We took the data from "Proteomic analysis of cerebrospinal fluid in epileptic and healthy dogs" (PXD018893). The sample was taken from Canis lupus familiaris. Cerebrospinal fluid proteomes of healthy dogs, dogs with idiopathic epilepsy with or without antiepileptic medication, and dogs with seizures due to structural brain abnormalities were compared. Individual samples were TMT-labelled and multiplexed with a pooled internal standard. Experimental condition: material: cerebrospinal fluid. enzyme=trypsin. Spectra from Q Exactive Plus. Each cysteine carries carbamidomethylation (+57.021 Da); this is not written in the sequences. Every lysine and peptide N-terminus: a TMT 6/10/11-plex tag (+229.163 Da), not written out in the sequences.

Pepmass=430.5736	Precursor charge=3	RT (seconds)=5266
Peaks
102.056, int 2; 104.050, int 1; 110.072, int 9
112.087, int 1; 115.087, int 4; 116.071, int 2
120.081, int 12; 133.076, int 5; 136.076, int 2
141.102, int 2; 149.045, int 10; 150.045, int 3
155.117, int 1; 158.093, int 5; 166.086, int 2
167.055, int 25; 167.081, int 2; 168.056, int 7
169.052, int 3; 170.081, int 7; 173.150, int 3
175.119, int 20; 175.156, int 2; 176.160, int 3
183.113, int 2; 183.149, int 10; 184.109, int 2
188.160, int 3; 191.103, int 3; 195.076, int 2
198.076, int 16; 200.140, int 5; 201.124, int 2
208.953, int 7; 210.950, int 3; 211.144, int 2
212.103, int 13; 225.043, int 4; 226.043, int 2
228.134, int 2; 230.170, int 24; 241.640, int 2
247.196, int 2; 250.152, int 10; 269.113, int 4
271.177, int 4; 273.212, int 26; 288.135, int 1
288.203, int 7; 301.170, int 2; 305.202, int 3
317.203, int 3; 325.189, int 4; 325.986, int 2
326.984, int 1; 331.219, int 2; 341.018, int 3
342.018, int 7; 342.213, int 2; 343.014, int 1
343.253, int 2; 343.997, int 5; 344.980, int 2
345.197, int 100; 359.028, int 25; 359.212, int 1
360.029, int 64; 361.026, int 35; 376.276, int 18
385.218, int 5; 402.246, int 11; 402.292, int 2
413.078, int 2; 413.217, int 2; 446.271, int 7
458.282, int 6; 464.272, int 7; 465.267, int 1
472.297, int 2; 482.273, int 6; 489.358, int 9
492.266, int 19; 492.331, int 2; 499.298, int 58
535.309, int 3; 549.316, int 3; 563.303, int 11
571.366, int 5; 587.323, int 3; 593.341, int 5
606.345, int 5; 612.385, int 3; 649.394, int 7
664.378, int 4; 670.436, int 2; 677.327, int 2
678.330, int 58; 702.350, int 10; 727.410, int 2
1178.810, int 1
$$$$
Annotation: b1+ 345.20; b4+ 678.33; y4+ 499.30; intact tag 230.17; y1+ 175.12; b2+ 492.27; internal-PN 212.10; imm(F) 120.08; b3+ 563.30; y3+ 402.25; y4++ 250.15; internal-IP-CO 183.15; a2+ 464.27; y2+ 288.20; y4-NH3+ 482.27; y1-NH3+ 158.09; y3-NH3+ 385.22; internal-NL-CO 200.14; y2-NH3+ 271.18; internal-IPN 325.19; a3+ 535.31; a1+ 317.20; y5+ 612.39; internal-IP 211.14; y6+ 727.41; internal-PN-CO 184.11; y4-NH3++ 241.64; internal-NL 228.13; imm(R-NH3) 112.09
Leading candidate: DFADIPNLR (prob. 99%)
Modified residues: only the fixed ones; Formula: C55[13C]4H93N14[15N]O17; Theoretical neutral mass: 1288.6978 Da; Mass error: +0.9 ppm; Explained intensity: 49%; Bond coverage: 8 of 8; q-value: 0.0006; Precursor neutral mass: 1288.699 Da; Stretches of unproven order: none